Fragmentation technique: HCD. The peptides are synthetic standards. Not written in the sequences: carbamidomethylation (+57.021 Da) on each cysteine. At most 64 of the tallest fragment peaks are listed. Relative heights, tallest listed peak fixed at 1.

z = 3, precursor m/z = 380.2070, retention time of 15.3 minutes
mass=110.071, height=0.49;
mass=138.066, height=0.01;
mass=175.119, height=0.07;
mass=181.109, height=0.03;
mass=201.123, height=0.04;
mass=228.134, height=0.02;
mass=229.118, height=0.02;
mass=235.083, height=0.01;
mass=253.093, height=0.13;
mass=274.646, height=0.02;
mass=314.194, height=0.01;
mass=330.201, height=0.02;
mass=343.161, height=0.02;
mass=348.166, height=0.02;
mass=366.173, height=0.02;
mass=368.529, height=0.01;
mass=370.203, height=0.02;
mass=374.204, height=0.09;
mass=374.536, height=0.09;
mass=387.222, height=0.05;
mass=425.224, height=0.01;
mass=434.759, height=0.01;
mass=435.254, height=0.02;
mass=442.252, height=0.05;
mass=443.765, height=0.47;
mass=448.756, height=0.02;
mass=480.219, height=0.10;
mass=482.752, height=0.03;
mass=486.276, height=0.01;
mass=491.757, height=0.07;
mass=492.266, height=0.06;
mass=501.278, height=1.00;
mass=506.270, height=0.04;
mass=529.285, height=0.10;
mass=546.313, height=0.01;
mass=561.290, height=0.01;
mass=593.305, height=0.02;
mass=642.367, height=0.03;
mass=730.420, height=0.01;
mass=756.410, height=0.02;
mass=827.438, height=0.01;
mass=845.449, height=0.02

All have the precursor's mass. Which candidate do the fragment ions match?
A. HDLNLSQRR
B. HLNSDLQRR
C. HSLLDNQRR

Option A. For the b and y ions, the match counts are 11 for A, 3 for B and 3 for C.

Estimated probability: 99%
Peak labels: 501.278 = y8^2, 110.071 = imm(H), 443.765 = y7^2, 253.093 = b2, 480.219 = b4, 529.285 = y4-NH3, 374.536 = prec-H2O^3 M+1, 374.204 = prec-H2O^3, 175.119 = y1, 387.222 = y6^2, 442.252 = y3-NH3, 201.123 = internal LS, 482.752 = b8^2, 642.367 = y5-NH3, 366.173 = b3, 756.410 = y6-NH3, 593.305 = b5, 343.161 = internal DLN, 435.254 = y7-NH3^2, 330.201 = y5^2, 348.166 = b3-H2O, 229.118 = internal DL, 228.134 = internal LN, 546.313 = y4, 434.759 = y7-H2O^2, 235.083 = b2-H2O, 314.194 = y2-NH3